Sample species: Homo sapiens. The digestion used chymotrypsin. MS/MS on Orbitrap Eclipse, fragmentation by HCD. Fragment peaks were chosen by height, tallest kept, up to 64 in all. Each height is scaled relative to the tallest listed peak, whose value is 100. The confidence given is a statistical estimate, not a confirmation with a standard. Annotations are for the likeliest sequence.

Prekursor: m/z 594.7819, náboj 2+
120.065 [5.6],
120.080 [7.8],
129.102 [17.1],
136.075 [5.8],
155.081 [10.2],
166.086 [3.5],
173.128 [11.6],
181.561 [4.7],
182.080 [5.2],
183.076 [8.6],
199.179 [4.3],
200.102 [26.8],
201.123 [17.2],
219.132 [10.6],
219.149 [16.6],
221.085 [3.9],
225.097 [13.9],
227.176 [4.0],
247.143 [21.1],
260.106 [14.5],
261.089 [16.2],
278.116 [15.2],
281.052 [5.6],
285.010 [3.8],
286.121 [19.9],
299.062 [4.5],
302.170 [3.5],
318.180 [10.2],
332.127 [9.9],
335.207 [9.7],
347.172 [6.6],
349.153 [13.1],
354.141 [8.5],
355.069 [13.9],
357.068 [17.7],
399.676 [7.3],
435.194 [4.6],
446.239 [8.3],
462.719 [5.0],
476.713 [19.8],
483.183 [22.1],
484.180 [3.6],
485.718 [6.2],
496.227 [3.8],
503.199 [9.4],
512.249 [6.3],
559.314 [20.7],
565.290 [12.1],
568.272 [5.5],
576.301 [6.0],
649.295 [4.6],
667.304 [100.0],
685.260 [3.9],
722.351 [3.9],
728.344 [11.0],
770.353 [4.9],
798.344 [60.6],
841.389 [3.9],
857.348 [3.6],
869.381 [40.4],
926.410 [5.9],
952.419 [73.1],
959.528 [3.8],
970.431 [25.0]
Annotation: y1 +T 120.065 | y2 +V 219.132 | b2 +SH 225.097 | b3 +E 354.141 | b4 +E 483.183 | b6 +IA 667.304 | b7 +M 798.344 | b7++ 399.676 | b8 +A 869.381 | b8++ 435.194 | b9 +T 970.431 | b9++ 485.718 | y2-H2O 201.123 | y3-H2O 302.170 | b6-H2O 649.295 | b9-H2O 952.419 | b9-H2O++ 476.713 | a7 770.353 | a8 841.389
Sequences that fit: {"SHEEIAMATVT": 0.99}
Modifications: none; Molecular formula: C49H81N13O19S; Monoisotopic mass: 1187.5492 Da; Bonds covered: 8 of 10; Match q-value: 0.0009; Species: Homo sapiens; Precursor neutral mass: 1187.549 Da; Cleavage: one end was not made by the enzyme